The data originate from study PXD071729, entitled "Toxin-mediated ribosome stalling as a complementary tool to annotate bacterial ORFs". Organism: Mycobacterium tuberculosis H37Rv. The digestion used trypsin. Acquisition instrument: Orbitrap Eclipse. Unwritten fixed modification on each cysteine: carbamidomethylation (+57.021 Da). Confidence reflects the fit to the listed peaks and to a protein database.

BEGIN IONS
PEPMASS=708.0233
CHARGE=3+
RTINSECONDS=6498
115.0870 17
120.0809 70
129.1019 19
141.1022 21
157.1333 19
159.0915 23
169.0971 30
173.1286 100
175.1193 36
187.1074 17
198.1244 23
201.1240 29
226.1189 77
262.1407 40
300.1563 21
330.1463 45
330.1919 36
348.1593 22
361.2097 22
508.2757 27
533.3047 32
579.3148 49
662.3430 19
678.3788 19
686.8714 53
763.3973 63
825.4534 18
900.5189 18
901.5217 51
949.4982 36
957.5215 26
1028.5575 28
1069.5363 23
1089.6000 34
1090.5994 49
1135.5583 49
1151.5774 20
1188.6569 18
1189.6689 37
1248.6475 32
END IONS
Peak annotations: 175.1193 is y1, 533.3047 is y5, 662.3430 is y6, 763.3973 is y7, 949.4982 is y9, 1135.5583 is y11, 1248.6475 is y12, 348.1593 is b3, 330.1463 is b3-H2O, 300.1563 is internal-LGE, 120.0809 is imm F
Plausible peptides:
#1 [Acetyl]-AFSVQMPALGESVTEGTVTR (0.90)
Molecular formula: C91H148N24O32S
Calculated mass: 2121.0412 Da
Backbone bonds with an ion: 8 of 19
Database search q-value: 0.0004
Protein: Dihydrolipoyllysine-residue acetyltransferase component of pyruvate dehydrogenase complex (dlaT, P9WIS7)
Taxon: Mycobacterium tuberculosis
Order not fixed by the main ion series: A1-S3, V4-A8, G10-E11, S12-V13, G16-T19
Probable co-eluting peptide: TVM[Oxidation]ENFVAFVDK, charge 2, m/z 708.35; its peaks: 201.1240 is b2, 262.1407 is y2, 361.2097 is y3, 508.2757 is y4, 579.3148 is y5, 825.4534 is y7